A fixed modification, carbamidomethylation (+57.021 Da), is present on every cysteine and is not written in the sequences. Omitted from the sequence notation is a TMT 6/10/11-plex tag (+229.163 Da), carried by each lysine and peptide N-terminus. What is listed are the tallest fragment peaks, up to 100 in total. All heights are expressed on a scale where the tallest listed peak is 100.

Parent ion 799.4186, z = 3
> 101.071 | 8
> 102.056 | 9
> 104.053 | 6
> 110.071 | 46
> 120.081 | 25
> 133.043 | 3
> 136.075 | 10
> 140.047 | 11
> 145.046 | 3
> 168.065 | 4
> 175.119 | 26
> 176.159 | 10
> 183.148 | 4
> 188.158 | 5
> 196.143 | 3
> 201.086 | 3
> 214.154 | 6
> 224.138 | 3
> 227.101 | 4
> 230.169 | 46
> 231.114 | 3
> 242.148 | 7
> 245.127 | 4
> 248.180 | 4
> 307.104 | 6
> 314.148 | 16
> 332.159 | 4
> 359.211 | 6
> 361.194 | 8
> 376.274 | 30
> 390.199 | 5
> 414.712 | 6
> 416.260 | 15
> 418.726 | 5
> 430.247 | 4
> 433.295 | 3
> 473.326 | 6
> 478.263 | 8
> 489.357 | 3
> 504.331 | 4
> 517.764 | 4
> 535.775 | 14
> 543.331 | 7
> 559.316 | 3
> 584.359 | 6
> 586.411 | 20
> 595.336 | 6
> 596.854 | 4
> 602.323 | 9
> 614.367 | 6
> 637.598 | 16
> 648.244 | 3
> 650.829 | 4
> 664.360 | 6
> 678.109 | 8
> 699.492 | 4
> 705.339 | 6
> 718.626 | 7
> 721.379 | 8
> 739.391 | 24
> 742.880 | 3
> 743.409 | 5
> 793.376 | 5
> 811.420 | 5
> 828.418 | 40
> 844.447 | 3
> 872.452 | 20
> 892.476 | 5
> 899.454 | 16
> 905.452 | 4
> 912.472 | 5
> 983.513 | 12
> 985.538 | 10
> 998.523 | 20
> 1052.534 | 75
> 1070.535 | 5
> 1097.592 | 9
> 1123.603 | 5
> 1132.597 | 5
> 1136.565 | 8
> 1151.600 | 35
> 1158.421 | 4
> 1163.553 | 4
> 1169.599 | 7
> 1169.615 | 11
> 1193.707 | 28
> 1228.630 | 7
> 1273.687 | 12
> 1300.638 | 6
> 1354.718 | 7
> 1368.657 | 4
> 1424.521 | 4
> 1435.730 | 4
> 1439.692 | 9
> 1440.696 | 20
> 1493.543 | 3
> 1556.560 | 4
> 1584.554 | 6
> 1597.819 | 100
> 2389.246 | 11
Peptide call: EAIAEEIFQHSTFCQK
Probability: 0.99
Modified residues: only the fixed ones
Formula: C101[13C]8H168N24[15N]2O32S
Theoretical neutral mass: 2395.2248 Da
From protein: NACHT domain-containing protein (NEMVEDRAFT_v1g60625, A7RNA8)
Position in protein: 267-282
Neutral mass: 2395.234 Da
Peak annotations:
ion	m/z
y1 +K	376.274
y2 +Q	504.331
y3 +C	664.360
y4 +F	811.420
y5 +T	912.472
y7 +HS	1136.565
b1 +E	359.211
b2 +A	430.247
b3 +I	543.331
b4 +A	614.367
b5 +E	743.409
b6 +E	872.452
b7 +I	985.538
b8 +F	1132.597
b11^2 +QHS	742.880
Q immonium	101.071
E immonium	102.056
H immonium	110.071
F immonium	120.081
C(cam) immonium	133.043
cleaved tag	230.169

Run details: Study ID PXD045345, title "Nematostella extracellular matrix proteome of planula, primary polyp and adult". The sample material stems from Nematostella vectensis. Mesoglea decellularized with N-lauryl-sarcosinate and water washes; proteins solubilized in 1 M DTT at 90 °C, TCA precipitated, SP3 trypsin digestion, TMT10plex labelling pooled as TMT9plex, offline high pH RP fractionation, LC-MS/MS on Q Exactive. Sample details: material: decellularized mesoglea (extracellular matrix). The protease here was trypsin. The instrument in this experiment was Q Exactive.